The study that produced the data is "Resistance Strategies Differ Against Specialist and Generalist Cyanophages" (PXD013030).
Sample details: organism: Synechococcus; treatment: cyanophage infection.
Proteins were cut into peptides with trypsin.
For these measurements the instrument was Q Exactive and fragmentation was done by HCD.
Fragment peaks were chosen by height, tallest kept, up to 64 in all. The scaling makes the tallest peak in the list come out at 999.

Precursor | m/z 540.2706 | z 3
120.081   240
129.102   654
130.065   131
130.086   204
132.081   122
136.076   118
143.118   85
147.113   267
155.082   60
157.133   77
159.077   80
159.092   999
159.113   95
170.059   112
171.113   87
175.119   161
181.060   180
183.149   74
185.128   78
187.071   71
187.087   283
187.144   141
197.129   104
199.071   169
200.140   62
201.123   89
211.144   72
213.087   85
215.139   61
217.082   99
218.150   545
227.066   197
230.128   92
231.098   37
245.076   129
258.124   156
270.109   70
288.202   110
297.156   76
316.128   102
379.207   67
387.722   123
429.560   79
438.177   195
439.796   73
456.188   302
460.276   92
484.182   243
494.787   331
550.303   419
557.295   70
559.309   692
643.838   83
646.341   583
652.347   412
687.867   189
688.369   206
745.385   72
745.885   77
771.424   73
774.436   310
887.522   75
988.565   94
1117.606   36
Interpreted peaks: -
Top candidate: no confident match